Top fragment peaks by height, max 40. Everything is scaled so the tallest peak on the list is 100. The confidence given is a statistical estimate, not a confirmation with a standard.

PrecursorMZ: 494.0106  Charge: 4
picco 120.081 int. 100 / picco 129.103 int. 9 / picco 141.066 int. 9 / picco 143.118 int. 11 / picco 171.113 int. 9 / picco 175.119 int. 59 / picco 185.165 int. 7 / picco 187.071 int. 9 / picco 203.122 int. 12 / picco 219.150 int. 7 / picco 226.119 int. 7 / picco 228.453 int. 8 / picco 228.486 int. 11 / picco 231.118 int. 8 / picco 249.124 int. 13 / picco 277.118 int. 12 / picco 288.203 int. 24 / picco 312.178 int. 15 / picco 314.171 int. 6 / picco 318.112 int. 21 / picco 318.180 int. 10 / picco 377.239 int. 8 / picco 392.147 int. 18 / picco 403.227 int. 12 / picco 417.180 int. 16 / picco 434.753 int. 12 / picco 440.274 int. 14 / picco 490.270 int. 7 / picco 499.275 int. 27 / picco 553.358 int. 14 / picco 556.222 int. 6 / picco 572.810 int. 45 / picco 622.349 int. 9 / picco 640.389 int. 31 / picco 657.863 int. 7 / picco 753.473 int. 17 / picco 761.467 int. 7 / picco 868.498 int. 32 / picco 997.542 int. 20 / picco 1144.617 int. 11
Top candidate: ADMVIEAVFEDLSLKHR (very strong)
Mods: none | Chemical formula: C87H141N23O27S | Protein match: Trifunctional enzyme subunit alpha, mitochondrial (HADHA, P40939) | Residues: 441-457 | Measured neutral mass: 1972.013 Da | Residues the ladder does not order: A1-D2, I5-E6
Explained peaks: {"120.08": "immonium F", "143.12": "internal-AV-CO", "171.11": "internal-AV", "175.12": "y1", "187.07": "b2", "203.12": "internal-MV-CO", "231.12": "internal-MV", "249.12": "internal-FE-CO", "277.12": "internal-FE", "312.18": "y2", "314.17": "internal-IEA", "318.11": "b3", "318.18": "internal-AVF", "377.24": "y6++", "392.15": "internal-FED", "417.18": "b4", "434.75": "y7++", "440.27": "y3", "490.27": "y8-H2O++", "499.28": "y8++", "553.36": "y4", "572.81": "y9++", "622.35": "y10++", "640.39": "y5", "657.86": "y11++", "753.47": "y6", "868.50": "y7", "997.54": "y8", "1144.62": "y9"}

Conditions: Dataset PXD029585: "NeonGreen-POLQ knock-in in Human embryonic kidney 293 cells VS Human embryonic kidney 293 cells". The sample derives from Homo sapiens. Experimental condition: strain: HEK-293T; material: nuclear extract; extract: mNeonGreen-Trap immunoprecipitation. Proteolysis was carried out with trypsin. MS2 spectra: HCD, acquired on Orbitrap Exploris 480.